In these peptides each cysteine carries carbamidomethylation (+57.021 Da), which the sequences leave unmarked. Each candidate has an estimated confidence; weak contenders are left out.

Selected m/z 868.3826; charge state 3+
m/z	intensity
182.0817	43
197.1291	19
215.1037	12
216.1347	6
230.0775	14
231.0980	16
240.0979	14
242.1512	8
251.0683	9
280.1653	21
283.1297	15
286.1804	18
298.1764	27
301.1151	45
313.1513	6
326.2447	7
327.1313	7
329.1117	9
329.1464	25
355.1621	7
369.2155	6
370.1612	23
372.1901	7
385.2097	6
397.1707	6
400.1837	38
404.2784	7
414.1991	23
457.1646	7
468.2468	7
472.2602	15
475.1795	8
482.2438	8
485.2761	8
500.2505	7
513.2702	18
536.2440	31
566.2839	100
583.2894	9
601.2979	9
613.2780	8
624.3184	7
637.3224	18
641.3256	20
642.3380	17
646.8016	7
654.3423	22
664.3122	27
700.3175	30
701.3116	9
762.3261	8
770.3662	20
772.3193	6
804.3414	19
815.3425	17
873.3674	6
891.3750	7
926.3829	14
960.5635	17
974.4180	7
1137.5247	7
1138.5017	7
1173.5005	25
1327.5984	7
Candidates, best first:
1) VDNALQSGN[+0.9840]SQESVTEQDSKDSTY	45%
2) VDNALQSGNSQ[+0.9840]ESVTEQDSKDSTY	30%
3) VDNALQSGNSQESVTEQDSKDSTY isolated at M+1	20%
Precursor neutral mass: 2602.126 Da
Peak assignments (top candidate):
internal DNA 301.12
y1 182.08
b4 400.18
y6 700.32
b3 329.15
y10 1173.50
internal DNAL 414.20
y3 370.16
b6 641.33
b5 513.27
y7 815.34
y2 283.13
y8-NH3 926.38
b2 215.10
y5 613.28
a5 485.28
a4 372.19

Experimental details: The sample is from Homo sapiens. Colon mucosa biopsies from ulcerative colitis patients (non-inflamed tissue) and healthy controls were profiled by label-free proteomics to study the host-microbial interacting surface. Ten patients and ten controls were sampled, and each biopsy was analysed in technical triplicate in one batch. Experimental condition: material: colon mucosa biopsy (sigmoid); clinical group: ulcerative colitis (non-inflamed tissue); method: nanoLC C18, Q Exactive Plus, positive DDA, label-free. Frag. method: HCD.